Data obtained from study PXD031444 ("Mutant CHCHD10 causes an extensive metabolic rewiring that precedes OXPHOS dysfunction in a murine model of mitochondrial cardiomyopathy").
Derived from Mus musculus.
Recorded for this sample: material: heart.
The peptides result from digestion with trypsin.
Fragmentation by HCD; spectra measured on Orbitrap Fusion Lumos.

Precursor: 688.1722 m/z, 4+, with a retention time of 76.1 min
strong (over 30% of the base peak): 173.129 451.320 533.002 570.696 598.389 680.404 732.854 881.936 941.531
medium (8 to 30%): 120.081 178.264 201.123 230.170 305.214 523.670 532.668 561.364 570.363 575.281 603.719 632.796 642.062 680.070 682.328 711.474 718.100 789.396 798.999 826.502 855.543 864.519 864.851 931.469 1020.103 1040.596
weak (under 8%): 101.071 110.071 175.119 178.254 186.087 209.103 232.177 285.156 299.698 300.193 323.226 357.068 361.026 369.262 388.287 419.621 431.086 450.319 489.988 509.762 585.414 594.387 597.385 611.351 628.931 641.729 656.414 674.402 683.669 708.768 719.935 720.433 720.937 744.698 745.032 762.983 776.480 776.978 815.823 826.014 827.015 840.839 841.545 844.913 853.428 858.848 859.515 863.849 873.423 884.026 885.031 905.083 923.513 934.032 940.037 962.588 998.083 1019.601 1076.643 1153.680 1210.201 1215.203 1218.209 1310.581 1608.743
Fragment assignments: 451.320 y_1, 598.389 y_2, 299.698 y_2^2, 711.474 y_3, 826.502 y_4, 941.531 y_5, 1040.596 y_6, 1153.680 y_7, 369.262 b_1^2, 585.414 b_2^2, 628.931 b_3^2, 419.621 b_3^3, 489.988 b_5^3, 798.999 b_6^2, 533.002 b_6^3, 855.543 b_7^2, 570.696 b_7^3, 905.083 b_8^2, 603.719 b_8^3, 962.588 b_9^2, 642.062 b_9^3, 1020.103 b_10^2, 680.404 b_10^3, 1076.643 b_11^2, 718.100 b_11^3, 923.513 y_5-H2O, 998.083 y_12-H2O^2, 683.669 p-H2O^4, 120.081 immonium F, 305.214 whole tag
Sequence: [+304.2071]-K[+304.2071]K[+304.2071]SPNELVDDLFK[+304.2071] (99%)
Modified residues: a TMTpro tag on the N-terminus, a TMTpro tag on K1, a TMTpro tag on K2 and a TMTpro tag on K13
Calculated monoisotopic mass: 2748.6532 Da
Precursor mass error: +2.4 ppm
Explained intensity: 53%
Cleavages seen: 11 of 12
Protein match: NSFL1 cofactor p47 (Nsfl1c, Q9CZ44)
Residues: 112-124
Measured neutral mass: 2748.660 Da